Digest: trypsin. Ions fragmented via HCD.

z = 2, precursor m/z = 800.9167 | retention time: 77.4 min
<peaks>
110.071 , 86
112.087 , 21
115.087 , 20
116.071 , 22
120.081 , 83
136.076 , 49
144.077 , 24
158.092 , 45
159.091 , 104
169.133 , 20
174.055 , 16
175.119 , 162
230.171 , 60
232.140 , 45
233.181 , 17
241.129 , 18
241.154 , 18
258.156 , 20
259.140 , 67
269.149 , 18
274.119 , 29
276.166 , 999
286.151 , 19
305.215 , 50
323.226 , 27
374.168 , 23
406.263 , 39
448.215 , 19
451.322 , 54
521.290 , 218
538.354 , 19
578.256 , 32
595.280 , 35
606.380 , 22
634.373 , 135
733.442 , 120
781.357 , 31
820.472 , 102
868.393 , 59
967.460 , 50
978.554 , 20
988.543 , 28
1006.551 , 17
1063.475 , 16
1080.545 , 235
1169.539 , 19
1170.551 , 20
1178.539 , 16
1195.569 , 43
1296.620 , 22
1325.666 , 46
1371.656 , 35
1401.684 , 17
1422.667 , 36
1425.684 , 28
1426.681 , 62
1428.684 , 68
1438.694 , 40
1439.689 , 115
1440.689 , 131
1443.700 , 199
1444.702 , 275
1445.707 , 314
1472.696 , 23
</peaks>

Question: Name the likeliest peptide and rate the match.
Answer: [TMTpro]-TDIVSWFGDTR, probability 0.99

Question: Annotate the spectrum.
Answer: 112.087 [imm R-17], 120.081 [imm F], 158.092 [y1-17], 159.091 [imm W], 175.119 [y1], 258.156 [y2-18], 259.140 [y2-17], 274.119 [internal-SW], 276.166 [y2], 305.215 [whole tag], 374.168 [y3-17], 406.263 [b1], 448.215 [y4], 521.290 [b2], 578.256 [y5-17], 595.280 [y5], 606.380 [a3], 634.373 [b3], 733.442 [b4], 781.357 [y6], 820.472 [b5], 868.393 [y7], 967.460 [y8], 978.554 [a6], 988.543 [b6-18], 1006.551 [b6], 1080.545 [y9], 1178.539 [y10-17], 1195.569 [y10], 1325.666 [b9]

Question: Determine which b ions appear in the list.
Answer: b1, b2, b3, b4, b5, b6 and b9.

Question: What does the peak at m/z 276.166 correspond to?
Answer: Identity of m/z 276.166: y2 - the last 2 residues (TR), charge 1+.

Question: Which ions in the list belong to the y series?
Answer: y1, y2, y4, y5, y6, y7, y8, y9 and y10.